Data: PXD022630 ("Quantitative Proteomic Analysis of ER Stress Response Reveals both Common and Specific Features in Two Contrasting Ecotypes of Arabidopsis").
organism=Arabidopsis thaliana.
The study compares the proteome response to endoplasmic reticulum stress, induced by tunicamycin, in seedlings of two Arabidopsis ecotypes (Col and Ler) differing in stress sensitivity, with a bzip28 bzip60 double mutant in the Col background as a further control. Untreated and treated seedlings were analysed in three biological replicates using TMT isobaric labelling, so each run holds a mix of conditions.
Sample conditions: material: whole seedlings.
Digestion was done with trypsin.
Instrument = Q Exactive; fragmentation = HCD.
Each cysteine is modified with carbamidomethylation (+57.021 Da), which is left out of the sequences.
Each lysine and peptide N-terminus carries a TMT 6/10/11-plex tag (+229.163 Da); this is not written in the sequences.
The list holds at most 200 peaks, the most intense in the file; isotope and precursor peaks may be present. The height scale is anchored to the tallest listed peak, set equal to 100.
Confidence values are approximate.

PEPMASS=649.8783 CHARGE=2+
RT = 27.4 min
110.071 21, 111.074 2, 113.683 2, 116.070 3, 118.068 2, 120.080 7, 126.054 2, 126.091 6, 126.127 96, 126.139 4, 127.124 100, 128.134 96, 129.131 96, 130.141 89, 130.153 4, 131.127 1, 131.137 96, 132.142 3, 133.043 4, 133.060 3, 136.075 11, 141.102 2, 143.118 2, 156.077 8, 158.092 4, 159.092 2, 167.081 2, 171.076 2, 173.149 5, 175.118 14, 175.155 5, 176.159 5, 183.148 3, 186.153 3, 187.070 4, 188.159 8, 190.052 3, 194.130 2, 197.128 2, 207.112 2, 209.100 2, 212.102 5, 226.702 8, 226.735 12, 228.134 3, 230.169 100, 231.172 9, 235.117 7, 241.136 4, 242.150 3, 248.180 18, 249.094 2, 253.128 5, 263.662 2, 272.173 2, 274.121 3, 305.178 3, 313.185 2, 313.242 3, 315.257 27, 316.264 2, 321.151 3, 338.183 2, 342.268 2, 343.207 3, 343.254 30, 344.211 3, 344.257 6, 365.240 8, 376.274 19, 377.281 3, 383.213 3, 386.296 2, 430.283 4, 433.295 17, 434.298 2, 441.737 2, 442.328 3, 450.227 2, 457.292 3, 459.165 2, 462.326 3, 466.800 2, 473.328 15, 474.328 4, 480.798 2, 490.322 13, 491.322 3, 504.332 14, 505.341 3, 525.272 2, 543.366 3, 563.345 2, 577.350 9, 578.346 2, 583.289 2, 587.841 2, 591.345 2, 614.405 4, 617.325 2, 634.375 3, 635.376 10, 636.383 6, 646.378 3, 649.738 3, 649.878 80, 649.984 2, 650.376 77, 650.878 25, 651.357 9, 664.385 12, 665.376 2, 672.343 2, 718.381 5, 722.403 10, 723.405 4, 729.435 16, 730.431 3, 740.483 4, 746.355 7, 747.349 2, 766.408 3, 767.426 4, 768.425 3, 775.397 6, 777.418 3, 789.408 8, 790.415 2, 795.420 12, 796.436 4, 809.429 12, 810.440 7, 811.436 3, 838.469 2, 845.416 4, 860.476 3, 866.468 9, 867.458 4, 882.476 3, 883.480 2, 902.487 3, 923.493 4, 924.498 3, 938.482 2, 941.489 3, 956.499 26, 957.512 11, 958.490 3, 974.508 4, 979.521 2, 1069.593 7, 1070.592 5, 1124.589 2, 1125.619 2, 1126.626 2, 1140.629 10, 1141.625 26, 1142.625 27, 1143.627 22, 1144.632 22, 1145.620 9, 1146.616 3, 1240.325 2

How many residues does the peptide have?
Number of residues: 8.

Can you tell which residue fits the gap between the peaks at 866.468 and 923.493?
They sit 57.025 apart, and that matches glycine (G) (residue mass 57.021).

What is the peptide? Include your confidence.
1. IFSSMAGK (confident, 99%)

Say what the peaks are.
F immonium = 120.080, reporter ion = 126.127, reporter ion = 127.124, reporter ion = 128.134, reporter ion = 129.131, reporter ion = 130.141, reporter ion = 131.137, reporter ion+i = 132.142, whole tag = 230.169, whole tag+i = 231.172, a1 = 315.257, a1+i = 316.264, b1 = 343.254, b1+i = 344.257, y1 = 376.274, y1+i = 377.281, y2 = 433.295, y2+i = 434.298, a2 = 462.326, b2 = 490.322, b2+i = 491.322, y3 = 504.332, y3+i = 505.341, b3 = 577.350, b3+i = 578.346, y4 = 635.376, a4 = 636.383, b4-H2O = 646.378, prec^2 = 649.878, prec^2+i = 650.376, prec^2+2i = 650.878, b4 = 664.385, y5 = 722.403, y5+i = 723.405, a5 = 767.426, a5+i = 768.425, b5-H2O = 777.418, b5 = 795.420, b5+i = 796.436, y6 = 809.429, y6+i = 810.440, y6+2i = 811.436, a6 = 838.469, b6 = 866.468, b6+i = 867.458, b7 = 923.493, b7+i = 924.498, y7-H2O = 938.482, y7 = 956.499, y7+i = 957.512

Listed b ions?
b1, b2, b3, b4, b5, b6 and b7.

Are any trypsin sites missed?
No missed cleavages.

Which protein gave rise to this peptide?
Probable alpha,alpha-trehalose-phosphate synthase [UDP-forming] 7 (TPS7, Q9LMI0), residues 759 to 766.

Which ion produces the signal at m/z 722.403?
m/z 722.403 is due to y5, that is, the last 5 residues (SMAGK), charge 1+.